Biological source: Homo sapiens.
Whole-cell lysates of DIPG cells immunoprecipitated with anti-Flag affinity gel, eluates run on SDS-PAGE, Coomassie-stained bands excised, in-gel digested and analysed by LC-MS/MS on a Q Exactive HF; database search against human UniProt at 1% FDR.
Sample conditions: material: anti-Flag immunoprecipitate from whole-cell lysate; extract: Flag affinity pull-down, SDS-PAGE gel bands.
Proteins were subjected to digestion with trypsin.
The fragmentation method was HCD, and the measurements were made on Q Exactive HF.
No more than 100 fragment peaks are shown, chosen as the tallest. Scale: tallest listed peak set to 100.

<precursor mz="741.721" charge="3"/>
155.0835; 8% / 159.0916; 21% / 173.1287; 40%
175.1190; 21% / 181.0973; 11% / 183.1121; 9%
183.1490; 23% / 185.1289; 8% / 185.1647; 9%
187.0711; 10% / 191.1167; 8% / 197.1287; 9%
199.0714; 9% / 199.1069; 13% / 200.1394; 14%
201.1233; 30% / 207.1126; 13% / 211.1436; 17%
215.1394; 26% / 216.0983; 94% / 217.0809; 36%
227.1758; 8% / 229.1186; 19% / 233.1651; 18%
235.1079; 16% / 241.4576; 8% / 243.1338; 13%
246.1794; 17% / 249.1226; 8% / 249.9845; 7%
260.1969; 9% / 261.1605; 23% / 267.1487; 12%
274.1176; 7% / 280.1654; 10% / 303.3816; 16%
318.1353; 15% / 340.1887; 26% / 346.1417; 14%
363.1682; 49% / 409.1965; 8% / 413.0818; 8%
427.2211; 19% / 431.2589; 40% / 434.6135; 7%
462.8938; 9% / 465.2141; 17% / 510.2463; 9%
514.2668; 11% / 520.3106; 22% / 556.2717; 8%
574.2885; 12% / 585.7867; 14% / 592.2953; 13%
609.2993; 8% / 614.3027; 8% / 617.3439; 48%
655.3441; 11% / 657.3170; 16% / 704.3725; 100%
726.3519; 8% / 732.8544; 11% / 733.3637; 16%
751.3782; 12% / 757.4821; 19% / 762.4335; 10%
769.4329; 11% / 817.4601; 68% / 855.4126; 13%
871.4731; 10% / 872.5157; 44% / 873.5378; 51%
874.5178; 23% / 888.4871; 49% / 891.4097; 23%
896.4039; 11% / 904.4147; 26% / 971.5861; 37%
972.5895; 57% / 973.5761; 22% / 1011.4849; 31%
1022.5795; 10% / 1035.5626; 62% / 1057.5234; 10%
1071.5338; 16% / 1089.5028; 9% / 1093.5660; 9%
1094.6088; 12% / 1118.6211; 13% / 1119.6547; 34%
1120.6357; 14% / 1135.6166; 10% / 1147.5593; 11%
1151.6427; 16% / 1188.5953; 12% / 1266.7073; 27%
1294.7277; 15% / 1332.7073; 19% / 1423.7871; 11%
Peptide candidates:
* TDTPIESFPTVFAISWGQVK: firm
PTMs: none | Elemental formula: C104H155N23O31 | Monoisotopic mass: 2222.1259 Da | Bonds covered: 12 of 19 | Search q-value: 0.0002 | Protein match: Protein ELYS (AHCTF1, Q8WYP5) | Residues: 791-810 | Precursor neutral mass: 2222.141 Da | Residues the ladder does not order: T1-D2, P4-E6, S7-F8, P9-T10, G17-Q18, V19-K20
Peak identities: {"704.3725": "y6", "817.4601": "y7", "1035.5626": "y9", "888.4871": "y8", "617.3439": "y5", "431.2589": "y4", "217.0809": "b2", "340.1887": "int(PIE)", "891.4097": "b8", "159.0916": "imm. W", "427.2211": "int(DTPI)", "1332.7073": "y12", "246.1794": "y2", "657.3170": "b6", "318.1353": "b3", "1188.5953": "b11", "574.2885": "int(PIESF)", "871.4731": "y8-NH3", "1089.5028": "b10", "510.2463": "b5-H2O", "199.0714": "b2-H2O"}